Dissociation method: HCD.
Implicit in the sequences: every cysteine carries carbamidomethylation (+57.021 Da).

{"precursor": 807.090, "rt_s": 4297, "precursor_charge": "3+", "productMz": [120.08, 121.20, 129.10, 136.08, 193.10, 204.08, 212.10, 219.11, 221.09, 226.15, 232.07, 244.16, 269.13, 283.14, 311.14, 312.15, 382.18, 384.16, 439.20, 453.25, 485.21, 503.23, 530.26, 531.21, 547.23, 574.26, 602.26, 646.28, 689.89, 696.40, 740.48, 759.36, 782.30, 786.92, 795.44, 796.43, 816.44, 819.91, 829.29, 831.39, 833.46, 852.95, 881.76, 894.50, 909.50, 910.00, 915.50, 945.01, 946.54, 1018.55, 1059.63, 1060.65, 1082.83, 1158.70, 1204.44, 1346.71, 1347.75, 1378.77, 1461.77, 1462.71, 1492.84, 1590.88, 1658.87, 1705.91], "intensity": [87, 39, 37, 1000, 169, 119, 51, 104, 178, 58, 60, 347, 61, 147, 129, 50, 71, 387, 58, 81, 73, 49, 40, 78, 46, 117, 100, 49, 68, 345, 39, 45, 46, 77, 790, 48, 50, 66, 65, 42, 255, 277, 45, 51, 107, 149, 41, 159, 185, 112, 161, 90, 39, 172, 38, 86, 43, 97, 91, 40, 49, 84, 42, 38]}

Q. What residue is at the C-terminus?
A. Lysine (K)

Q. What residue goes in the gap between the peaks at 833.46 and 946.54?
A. Gap: 113.08 | Match: leucine or isoleucine (L/I) | Residue mass: 113.08

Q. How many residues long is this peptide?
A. It contains 21 residues.

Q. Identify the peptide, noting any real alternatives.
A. GYYFAIDPNGYVLLHPNLQPK [99%]

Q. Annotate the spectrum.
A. imm F at 120.08, y1-H2O at 129.10, imm Y at 136.08, a2 at 193.10, int(PN) at 212.10, int(FA) at 219.11, b2 at 221.09, y2-H2O at 226.15, y2 at 244.16, int(PNG) at 269.13, int(YF-CO) at 283.14, int(YF) at 311.14, int(YFA) at 382.18, b3 at 384.16, int(PNLQ) at 453.25, a4 at 503.23, b4 at 531.21, a5 at 574.26, b5 at 602.26, y12(2+) at 689.89, y6 at 696.40, y14-NH3(2+) at 786.92, y14(2+) at 795.44, y7-NH3 at 816.44, y7 at 833.46, y15(2+) at 852.95, y16(2+) at 909.50, y16(2+) M+1 at 910.00, y17(2+) at 945.01, y8 at 946.54, y18(2+) at 1018.55, y9 at 1059.63, y10 at 1158.70, y12 at 1378.77, y13 at 1492.84

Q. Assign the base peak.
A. Identity of m/z 136.08: imm Y - the immonium ion of tyrosine.